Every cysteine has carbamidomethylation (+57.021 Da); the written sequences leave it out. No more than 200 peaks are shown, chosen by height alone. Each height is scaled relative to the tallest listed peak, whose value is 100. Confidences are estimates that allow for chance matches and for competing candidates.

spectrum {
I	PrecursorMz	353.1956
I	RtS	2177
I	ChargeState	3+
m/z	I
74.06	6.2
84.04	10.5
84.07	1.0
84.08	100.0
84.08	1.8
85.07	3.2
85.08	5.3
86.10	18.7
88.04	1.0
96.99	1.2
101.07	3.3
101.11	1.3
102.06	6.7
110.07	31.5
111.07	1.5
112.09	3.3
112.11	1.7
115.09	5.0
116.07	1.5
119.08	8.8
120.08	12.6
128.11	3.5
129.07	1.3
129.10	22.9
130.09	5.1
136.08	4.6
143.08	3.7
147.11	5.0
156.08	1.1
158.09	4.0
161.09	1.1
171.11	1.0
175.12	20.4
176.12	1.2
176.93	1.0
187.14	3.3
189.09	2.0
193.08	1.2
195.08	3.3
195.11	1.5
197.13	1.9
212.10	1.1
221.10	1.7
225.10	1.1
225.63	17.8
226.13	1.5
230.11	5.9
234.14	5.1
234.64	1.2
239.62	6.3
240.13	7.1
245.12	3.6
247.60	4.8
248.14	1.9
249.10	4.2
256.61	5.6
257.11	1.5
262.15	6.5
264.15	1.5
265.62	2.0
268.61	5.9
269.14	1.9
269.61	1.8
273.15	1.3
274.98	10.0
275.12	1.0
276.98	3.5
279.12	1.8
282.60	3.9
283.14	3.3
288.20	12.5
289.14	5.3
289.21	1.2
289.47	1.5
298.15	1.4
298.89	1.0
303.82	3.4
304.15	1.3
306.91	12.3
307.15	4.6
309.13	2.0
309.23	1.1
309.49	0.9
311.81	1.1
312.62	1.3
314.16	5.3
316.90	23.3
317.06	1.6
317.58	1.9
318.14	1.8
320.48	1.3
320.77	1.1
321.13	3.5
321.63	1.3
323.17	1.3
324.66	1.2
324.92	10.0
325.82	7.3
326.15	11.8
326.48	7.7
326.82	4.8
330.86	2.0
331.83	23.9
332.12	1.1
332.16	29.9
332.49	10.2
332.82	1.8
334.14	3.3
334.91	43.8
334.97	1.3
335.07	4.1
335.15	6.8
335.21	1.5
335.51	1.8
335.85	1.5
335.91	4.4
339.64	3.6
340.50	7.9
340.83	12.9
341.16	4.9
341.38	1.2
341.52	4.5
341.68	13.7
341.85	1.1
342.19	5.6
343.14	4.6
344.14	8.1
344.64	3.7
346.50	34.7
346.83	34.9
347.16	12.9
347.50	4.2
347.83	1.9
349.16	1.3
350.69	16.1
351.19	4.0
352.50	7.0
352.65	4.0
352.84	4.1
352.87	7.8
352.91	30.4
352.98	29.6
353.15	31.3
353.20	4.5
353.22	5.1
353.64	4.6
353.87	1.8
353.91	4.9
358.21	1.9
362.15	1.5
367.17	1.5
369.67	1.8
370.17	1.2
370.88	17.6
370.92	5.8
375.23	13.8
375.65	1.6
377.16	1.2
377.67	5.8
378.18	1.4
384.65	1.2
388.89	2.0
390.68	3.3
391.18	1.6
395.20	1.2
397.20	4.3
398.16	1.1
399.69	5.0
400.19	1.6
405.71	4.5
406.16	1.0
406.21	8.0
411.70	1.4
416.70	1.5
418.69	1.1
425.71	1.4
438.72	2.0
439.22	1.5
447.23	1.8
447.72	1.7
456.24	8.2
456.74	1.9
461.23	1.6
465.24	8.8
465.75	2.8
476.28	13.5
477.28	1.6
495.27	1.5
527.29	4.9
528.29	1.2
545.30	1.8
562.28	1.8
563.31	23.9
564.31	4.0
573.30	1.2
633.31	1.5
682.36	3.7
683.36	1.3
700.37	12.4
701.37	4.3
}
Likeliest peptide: KTQHSTLSR, very high
PTMs: none
Precursor error: -2.5 ppm
Explained intensity: 32%
Bond coverage: 7 of 8
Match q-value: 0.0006
Order not shown by the fragments: T2-Q3
Peak assignments: imm(T) (74.06) | imm(Q-NH3) (84.04) | imm(K-NH3) (84.08) | imm(K-NH3) 13C (85.08) | imm(L/I) (86.10) | imm(Q) (101.07) | a1 (101.11) | imm(H) (110.07) | imm(H) 13C (111.07) | imm(R-NH3) (112.09) | y1-NH3 (158.09) | y1 (175.12) | y1 13C (176.12) | b4-NH3++ (239.62) | y2-NH3 (245.12) | b4++ (248.14) | y2 (262.15) | y5-H2O++ (273.15) | b5-NH3++ (283.14) | y6-H2O++ (341.68) | y6-H2O++ 13C (342.19) | internal-TQH-H2O (349.16) | y6++ (350.69) | y6++ 13C (351.19) | p+++ (353.20) | b3 (358.21) | internal-TQH (367.17) | y3 (375.23) | y7-H2O++ (405.71) | y7-NH3++ (406.21) | y8-H2O++ (456.24) | y8-H2O++ 13C (456.74) | y8++ (465.24) | y8++ 13C (465.75) | y4 (476.28) | y4 13C (477.28) | b4 (495.27) | y5-H2O (545.30) | y5 (563.31) | y5 13C (564.31) | y6-H2O (682.36) | y6-H2O 13C (683.36) | y6 (700.37)

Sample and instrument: The sample is from Mus musculus. Sample details: medium: heavy lysine (13C6-lysine) diet. Cleavage enzyme: trypsin. The mass spectrometer used was Q Exactive, with HCD as the fragmentation method.